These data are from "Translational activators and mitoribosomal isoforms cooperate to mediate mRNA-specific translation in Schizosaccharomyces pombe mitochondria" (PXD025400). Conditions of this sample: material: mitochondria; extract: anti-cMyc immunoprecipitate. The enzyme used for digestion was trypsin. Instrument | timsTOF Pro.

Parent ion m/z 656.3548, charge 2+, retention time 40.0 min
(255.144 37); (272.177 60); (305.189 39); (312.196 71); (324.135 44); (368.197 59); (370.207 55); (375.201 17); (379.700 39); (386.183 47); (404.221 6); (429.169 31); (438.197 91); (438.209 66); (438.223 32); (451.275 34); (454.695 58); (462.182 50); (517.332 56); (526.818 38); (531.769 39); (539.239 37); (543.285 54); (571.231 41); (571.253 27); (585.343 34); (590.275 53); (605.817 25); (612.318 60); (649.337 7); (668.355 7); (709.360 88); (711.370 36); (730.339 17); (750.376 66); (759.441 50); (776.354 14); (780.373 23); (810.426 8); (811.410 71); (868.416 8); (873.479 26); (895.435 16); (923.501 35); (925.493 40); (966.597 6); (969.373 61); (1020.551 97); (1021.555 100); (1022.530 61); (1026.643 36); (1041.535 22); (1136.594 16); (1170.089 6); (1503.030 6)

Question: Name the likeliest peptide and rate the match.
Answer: {"YKPLTPPQDPR": "99%"}

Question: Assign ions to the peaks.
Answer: y2-NH3 at 255.14; y2 at 272.18; internal-PLT at 312.20; b5-H2O at 585.34; y5 at 612.32; y6 at 709.36; y7 at 810.43; y8 at 923.50; y9 at 1020.55; y9 iso1 at 1021.56; b9-H2O at 1022.53

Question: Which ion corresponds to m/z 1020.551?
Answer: The peak at m/z 1020.551 belongs to y9, i.e. the last 9 residues (PLTPPQDPR), charge 1+.

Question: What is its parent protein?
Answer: CBP3-like protein (cbp3, Q9USK6), residues 58 to 68.